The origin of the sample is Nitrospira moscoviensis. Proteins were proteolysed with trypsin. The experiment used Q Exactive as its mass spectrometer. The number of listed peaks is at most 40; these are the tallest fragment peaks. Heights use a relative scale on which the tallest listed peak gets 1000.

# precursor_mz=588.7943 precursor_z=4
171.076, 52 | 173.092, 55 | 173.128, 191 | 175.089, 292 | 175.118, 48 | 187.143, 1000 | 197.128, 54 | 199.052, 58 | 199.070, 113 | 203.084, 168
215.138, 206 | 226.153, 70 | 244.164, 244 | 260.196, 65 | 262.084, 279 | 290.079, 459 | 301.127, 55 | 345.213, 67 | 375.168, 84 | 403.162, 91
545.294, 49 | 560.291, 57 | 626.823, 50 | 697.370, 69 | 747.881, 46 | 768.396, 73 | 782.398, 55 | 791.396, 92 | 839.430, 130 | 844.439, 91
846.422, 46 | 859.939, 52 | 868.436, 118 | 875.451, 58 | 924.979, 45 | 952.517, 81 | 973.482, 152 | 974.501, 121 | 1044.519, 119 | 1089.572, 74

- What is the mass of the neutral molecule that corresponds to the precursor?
  The expression (m/z − 1.00728) × 4 evaluates to 2351.148 Da.

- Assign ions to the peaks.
  244.164: y2; 345.213: y3; 768.396: y7; 839.430: y8; 952.517: y9; 1089.572: y10; 545.294: y10++; 626.823: y11++; 747.881: y13++; 791.396: y14++; 560.291: y15+++; 868.436: y16++; 924.979: y17++; 215.138: b2; 375.168: b3; 226.153: y2-H2O; 782.398: y14-H2O++; 197.128: b2-H2O; 187.143: a2; 262.084: internal C(cam)E-CO; 290.079: internal C(cam)E; 301.127: internal YH; 403.162: internal IC(cam)E

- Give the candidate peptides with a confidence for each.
    TIC(cam)EIGPSEIYHLAAQSHTPK (secure)

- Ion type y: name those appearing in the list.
  y2, y3, y7, y8, y9, y10, y11, y13, y14, y15, y16 and y17.

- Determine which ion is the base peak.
  For m/z 187.143, the assignment is a2: the first 2 residues (TI), charge 1+, minus CO.

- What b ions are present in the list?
  b2 and b3.

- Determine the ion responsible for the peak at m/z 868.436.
  The ion y16++ gives the peak at m/z 868.436; it corresponds to the last 16 residues (GPSEIYHLAAQSHTPK), charge 2+.